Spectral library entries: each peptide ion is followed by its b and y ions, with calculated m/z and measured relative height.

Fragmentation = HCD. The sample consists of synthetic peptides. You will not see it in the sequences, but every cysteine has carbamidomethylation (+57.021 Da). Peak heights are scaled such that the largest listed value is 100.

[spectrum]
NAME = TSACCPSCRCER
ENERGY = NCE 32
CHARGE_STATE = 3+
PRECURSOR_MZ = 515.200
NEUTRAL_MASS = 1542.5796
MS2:
mz:175.119 int:3 (y1)
mz:189.087 int:11 (b2)
mz:260.124 int:1 (b3)
mz:434.182 int:1 (y6++)
mz:464.192 int:1 (y3)
mz:482.708 int:22 (y7++)
mz:562.723 int:30 (y8++)
mz:642.739 int:55 (y9++)
mz:678.257 int:100 (y10++)
mz:721.773 int:47 (y11++)

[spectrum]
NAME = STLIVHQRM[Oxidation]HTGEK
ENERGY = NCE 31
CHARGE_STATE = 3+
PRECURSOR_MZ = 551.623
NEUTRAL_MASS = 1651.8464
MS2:
mz:147.113 int:21 (y1)
mz:189.087 int:34 (b2)
mz:302.171 int:14 (b3)
mz:415.255 int:10 (b4)
mz:434.225 int:5 (y4)
mz:570.272 int:32 (y9++)
mz:571.283 int:16 (y5)
mz:619.807 int:81 (y10++)
mz:660.846 int:5 (b11++)
mz:676.349 int:92 (y11++)
mz:718.319 int:5 (y6)
mz:732.891 int:100 (y12++)
mz:753.878 int:5 (b13++)

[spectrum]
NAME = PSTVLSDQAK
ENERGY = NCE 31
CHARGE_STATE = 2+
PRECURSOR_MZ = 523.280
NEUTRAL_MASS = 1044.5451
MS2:
mz:147.113 int:14 (y1)
mz:185.092 int:49 (b2)
mz:218.150 int:8 (y2)
mz:286.140 int:26 (b3)
mz:346.208 int:12 (y3)
mz:380.714 int:2 (y7++)
mz:385.208 int:23 (b4)
mz:461.235 int:12 (y4)
mz:498.292 int:9 (b5)
mz:548.267 int:57 (y5)
mz:585.324 int:2 (b6)
mz:661.352 int:100 (y6)
mz:700.351 int:4 (b7)
mz:760.420 int:44 (y7)
mz:861.468 int:69 (y8)
mz:899.447 int:2 (b9)
mz:948.500 int:69 (y9)

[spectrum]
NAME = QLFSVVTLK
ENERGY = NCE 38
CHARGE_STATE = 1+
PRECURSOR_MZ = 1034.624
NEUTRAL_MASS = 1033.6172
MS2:
mz:147.113 int:43 (y1)
mz:242.150 int:100 (b2)
mz:260.197 int:30 (y2)
mz:361.245 int:42 (y3)
mz:389.218 int:85 (b3)
mz:460.313 int:37 (y4)
mz:476.250 int:27 (b4)
mz:559.381 int:9 (y5)
mz:575.319 int:10 (b5)
mz:646.413 int:8 (y6)
mz:793.482 int:4 (y7)

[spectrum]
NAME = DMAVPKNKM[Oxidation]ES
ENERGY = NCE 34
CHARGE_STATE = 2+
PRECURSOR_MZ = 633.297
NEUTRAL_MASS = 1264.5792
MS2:
mz:106.050 int:6 (y1)
mz:247.075 int:43 (b2)
mz:318.112 int:100 (b3)
mz:382.128 int:3 (y3)
mz:417.180 int:11 (b4)
mz:425.210 int:18 (y7++)
mz:442.737 int:2 (b8++)
mz:474.745 int:5 (y8++)
mz:510.263 int:2 (y9++)
mz:516.254 int:2 (b9++)
mz:575.783 int:4 (y10++)
mz:580.776 int:5 (b10++)
mz:752.361 int:4 (y6)
mz:849.413 int:66 (y7)
mz:884.466 int:5 (b8)
mz:948.482 int:4 (y8)
mz:1019.519 int:4 (y9)

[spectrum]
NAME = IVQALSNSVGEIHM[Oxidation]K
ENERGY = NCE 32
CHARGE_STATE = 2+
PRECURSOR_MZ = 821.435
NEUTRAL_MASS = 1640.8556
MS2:
mz:147.113 int:9 (y1)
mz:213.160 int:34 (b2)
mz:294.148 int:32 (y2)
mz:341.218 int:90 (b3)
mz:412.255 int:93 (b4)
mz:431.207 int:55 (y3)
mz:525.340 int:13 (b5)
mz:544.291 int:19 (y4)
mz:559.269 int:4 (y10++)
mz:612.372 int:6 (b6)
mz:615.811 int:9 (y11++)
mz:651.330 int:7 (y12++)
mz:673.334 int:7 (y5)
mz:674.865 int:19 (b13++)
mz:715.359 int:25 (y13++)
mz:730.355 int:47 (y6)
mz:764.893 int:9 (y14++)
mz:813.446 int:6 (b8)
mz:829.424 int:20 (y7)
mz:916.456 int:27 (y8)
mz:1030.499 int:32 (y9)
mz:1098.579 int:4 (b11)
mz:1117.531 int:100 (y10)
mz:1230.615 int:39 (y11)
mz:1301.652 int:34 (y12)
mz:1348.722 int:12 (b13)
mz:1429.710 int:10 (y13)

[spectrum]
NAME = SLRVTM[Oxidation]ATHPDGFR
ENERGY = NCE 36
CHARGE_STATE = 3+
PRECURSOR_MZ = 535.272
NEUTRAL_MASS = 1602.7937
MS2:
mz:175.119 int:12 (y1)
mz:201.123 int:4 (b2)
mz:296.148 int:15 (y5++)
mz:352.692 int:3 (b6++)
mz:364.677 int:7 (y6++)
mz:379.209 int:51 (y3)
mz:415.201 int:1 (y7++)
mz:456.293 int:1 (b4)
mz:494.236 int:12 (y4)
mz:507.263 int:1 (b9++)
mz:557.341 int:5 (b5)
mz:591.289 int:100 (y5)
mz:641.814 int:1 (b12++)
mz:704.376 int:6 (b6)
mz:728.347 int:9 (y6)
mz:775.413 int:5 (b7)
mz:829.395 int:3 (y7)
mz:876.461 int:13 (b8)
mz:900.432 int:1 (y8)
mz:1013.520 int:1 (b9)